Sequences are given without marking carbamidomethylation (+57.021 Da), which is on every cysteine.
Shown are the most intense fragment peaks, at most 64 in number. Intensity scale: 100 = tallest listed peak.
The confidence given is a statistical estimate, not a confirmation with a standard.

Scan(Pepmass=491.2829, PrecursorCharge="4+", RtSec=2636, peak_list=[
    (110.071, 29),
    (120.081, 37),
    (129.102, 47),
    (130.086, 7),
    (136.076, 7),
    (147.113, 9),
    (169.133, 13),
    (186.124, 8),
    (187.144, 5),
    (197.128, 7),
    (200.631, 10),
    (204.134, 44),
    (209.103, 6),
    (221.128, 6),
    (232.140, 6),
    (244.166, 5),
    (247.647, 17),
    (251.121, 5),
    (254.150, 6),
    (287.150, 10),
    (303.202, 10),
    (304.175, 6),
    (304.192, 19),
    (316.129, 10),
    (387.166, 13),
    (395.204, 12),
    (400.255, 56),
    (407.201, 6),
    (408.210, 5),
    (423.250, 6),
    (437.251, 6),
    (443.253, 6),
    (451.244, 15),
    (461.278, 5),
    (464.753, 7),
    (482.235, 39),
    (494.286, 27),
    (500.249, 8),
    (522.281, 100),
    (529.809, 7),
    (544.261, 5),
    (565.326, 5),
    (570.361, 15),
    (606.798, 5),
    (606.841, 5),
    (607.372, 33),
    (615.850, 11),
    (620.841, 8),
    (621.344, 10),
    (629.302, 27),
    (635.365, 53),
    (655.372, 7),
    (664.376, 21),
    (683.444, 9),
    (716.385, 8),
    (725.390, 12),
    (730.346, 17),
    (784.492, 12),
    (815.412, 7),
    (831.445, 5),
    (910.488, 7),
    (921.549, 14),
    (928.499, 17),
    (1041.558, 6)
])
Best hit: FRFALPTAHHTLGLPVGK, firm
Calculated monoisotopic mass: 1961.0999 Da
Precursor error: +1.3 ppm
Intensity explained: 72%
Cleavages seen: 16 of 17
Protein's organism: Homo sapiens
Explained peaks:
* 110.071 = immonium H
* 120.081 = immonium F
* 129.102 = y1-H2O
* 130.086 = y1-NH3
* 147.113 = y1
* 169.133 = int PV-CO
* 186.124 = y2-H2O
* 197.128 = int PV
* 200.631 = y4²⁺
* 204.134 = y2
* 209.103 = int AH
* 254.150 = int PVG
* 287.150 = b2-NH3
* 303.202 = y3
* 304.175 = b2
* 400.255 = y4
* 407.201 = int PTAH
* 423.250 = a3
* 443.253 = y13³⁺
* 451.244 = b3
* 461.278 = y9²⁺
* 494.286 = a4
* 522.281 = b4
* 529.809 = y10²⁺
* 544.261 = int PTAHH
* 565.326 = y11²⁺
* 570.361 = y6
* 606.841 = y12-H2O²⁺
* 607.372 = a5
* 615.850 = y12²⁺
* 635.365 = b5
* 655.372 = y13-H2O²⁺
* 664.376 = y13²⁺
* 683.444 = y7
* 716.385 = b13-H2O²⁺
* 725.390 = b13²⁺
* 784.492 = y8
* 921.549 = y9
* 1041.558 = b9

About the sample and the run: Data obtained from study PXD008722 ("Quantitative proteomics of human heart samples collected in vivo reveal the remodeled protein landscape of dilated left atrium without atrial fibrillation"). Species: Homo sapiens. The sample: material: right atrium biopsy; clinical group: mitral valve regurgitation; fraction: 7. The proteins were cleaved with trypsin. The mass spectrometer used was Q Exactive, with HCD as the fragmentation method.